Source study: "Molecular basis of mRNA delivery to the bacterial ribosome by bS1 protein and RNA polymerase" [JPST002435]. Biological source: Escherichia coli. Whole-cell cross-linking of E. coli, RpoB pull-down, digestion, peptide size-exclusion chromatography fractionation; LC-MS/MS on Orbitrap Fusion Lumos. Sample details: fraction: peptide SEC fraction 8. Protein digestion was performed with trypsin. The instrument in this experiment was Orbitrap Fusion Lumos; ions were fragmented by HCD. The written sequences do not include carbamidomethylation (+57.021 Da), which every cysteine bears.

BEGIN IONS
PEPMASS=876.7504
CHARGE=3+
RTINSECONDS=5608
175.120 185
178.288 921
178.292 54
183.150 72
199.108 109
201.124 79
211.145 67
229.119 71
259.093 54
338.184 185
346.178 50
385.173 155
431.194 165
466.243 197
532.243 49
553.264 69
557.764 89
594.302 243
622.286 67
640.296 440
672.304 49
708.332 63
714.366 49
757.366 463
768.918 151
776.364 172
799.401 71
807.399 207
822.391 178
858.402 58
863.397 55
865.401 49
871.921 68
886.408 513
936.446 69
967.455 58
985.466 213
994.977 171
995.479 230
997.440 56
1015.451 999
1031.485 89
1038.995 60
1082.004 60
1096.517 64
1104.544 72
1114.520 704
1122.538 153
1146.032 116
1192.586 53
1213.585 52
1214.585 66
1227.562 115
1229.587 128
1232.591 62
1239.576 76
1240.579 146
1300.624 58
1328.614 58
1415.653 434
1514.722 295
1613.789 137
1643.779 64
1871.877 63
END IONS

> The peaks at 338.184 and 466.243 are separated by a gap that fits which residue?
Measured gap 128.059 versus residue mass 128.059: a match to glutamine (Q).

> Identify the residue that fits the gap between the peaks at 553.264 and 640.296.
The distance between the peaks is 87.032, which fits the residue mass of serine (S), 87.032.

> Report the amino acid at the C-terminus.
The residue is arginine (R).

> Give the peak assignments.
175.12	y1
338.18	y2
466.24	y3
594.30	y4
757.37	y5
886.41	y6
1015.45	y7
1114.52	y8
557.76	y8(2+)
1213.59	y9
1328.61	y10
1643.78	y13
822.39	y13(2+)
994.98	y16(2+)
1122.54	y19(2+)
385.17	b4
553.26	b6
640.30	b7
985.47	b10
1229.59	b12
1300.62	b13
1415.65	b14
1514.72	b15
1613.79	b16
1871.88	b18
997.44	y7-H2O
1096.52	y8-H2O
622.29	b7-H2O
967.46	b10-H2O
199.11	int(PT)
201.12	int(VE-CO)
229.12	int(VE)
259.09	int(EE)
346.18	int(PFT)
431.19	int(PFAD)
995.48	y16(2+) isotope
1214.59	y9 isotope

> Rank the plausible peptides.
{"GEPTPASPFTPFADVVEEYQQYR": "99%"}

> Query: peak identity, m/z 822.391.
Identity of m/z 822.391: y13(2+) - the last 13 residues (PFADVVEEYQQYR), charge 2+.

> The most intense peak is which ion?
Peak at m/z 1015.451, assigned y7: the last 7 residues (EEYQQYR), charge 1+.

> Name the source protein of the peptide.
Enterobactin synthase component F (entF, P11454), residues 163 to 185.